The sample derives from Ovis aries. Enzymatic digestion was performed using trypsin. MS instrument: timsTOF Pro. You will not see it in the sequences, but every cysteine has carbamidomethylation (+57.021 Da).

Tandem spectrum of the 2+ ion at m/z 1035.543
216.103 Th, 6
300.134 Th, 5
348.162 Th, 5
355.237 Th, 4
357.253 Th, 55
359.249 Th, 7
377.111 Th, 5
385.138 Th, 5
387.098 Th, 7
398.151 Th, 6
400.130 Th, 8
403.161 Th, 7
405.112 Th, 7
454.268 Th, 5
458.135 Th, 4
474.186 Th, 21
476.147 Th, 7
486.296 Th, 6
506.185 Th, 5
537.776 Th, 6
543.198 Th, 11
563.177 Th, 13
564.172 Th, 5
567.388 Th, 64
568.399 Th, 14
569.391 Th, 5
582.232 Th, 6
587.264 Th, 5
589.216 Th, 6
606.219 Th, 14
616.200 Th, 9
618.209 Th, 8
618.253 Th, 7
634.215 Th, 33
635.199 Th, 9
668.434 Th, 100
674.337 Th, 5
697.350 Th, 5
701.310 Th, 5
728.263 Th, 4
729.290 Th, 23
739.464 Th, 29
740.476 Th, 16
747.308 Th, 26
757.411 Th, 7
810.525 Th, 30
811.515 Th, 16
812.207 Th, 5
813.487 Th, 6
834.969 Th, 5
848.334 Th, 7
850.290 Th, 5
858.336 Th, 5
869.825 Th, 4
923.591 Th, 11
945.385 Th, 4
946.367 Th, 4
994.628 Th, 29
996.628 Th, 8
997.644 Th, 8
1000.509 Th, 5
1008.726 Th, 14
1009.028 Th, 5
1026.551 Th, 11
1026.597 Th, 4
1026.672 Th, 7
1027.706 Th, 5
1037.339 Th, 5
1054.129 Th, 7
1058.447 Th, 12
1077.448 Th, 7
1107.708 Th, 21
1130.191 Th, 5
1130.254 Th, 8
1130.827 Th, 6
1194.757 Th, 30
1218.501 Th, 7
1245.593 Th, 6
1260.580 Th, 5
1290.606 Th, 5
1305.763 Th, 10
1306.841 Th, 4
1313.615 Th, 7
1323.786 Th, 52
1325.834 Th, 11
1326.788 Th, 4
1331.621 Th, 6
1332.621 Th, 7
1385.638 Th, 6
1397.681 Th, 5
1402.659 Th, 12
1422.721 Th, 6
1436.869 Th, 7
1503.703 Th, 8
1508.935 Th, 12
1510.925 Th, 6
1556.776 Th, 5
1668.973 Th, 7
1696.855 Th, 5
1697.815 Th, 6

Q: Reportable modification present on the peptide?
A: None.

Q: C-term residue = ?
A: L/I (leucine or isoleucine).

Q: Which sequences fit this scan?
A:
- GTDECAIESIALAATPIPKL (prob. 99%)

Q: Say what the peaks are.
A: y(6) at 668.434, y(5) at 567.388, y(3) at 357.253, y(13) at 1323.786, b(6) at 634.215, y(12) at 1194.757, y(8) at 810.525, y(7) at 739.464, y(10) at 994.628, b(7) at 747.308, b(7)-H2O at 729.290, y(11) at 1107.708, a(6) at 606.219, b(5) at 563.177, b(10)-H2O at 1058.447, b(14) at 1402.659, parent-H2O 2+ at 1026.551, y(9) at 923.591, y(13)-H2O at 1305.763, b(6)-H2O at 616.200, b(15) at 1503.703, y(14) at 1436.869, b(13) isotope at 1332.621, int. DECA at 476.147, b(13)-H2O at 1313.615, b(13) at 1331.621, b(4)-H2O at 385.138, b(12) at 1260.580, b(8)-H2O at 858.336

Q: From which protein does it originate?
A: Dipeptidyl peptidase 1 (JEQ12_010892, A0A835ZMM7), residues 444 to 463; the same sequence is also encoded elsewhere (other genes: 1).

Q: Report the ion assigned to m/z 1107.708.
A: m/z 1107.708 is due to y(11), that is, the last 11 residues (IALAATPIPKL), charge 1+.

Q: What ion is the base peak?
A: The m/z 668.434 peak is y(6), meaning the last 6 residues (TPIPKL), charge 1+.

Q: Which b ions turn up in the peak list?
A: b5, b6, b7, b12, b13, b14 and b15.